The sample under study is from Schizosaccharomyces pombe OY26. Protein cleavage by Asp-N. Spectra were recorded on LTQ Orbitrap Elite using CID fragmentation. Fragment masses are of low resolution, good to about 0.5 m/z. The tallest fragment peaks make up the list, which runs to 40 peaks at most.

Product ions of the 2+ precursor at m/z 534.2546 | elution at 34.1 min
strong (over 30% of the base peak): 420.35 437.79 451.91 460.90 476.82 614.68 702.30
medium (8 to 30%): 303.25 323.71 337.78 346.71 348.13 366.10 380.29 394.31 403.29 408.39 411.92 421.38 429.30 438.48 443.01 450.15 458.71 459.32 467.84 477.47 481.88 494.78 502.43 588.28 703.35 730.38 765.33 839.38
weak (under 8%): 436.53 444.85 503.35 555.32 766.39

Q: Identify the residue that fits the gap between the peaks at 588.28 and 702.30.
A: The interval measures 114.02 and matches asparagine (N), residue mass 114.04.

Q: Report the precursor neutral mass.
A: Subtract 1.00728 from the m/z and multiply the result by 2: 1066.495 Da.

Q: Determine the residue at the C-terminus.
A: That is phenylalanine (F).

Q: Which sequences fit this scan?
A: DIHNREHF
Estimated confidence: 0.99

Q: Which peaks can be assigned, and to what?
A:
420.35  y6^2+
451.91  b7^2+
476.82  y7^2+
702.30  y5
765.33  b6
366.10  b3
703.35  y5 13C
348.13  b3-H2O
839.38  y6
303.25  y2
588.28  y4
766.39  b6 13C

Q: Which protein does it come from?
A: Ubiquitin-activating enzyme E1 1 (ptr3, O94609), residues 715 to 722.

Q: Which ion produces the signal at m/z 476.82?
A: The peak at m/z 476.82 belongs to y7^2+, i.e. the last 7 residues (IHNREHF), charge 2+.

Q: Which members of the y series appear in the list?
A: y2, y4, y5, y6 and y7.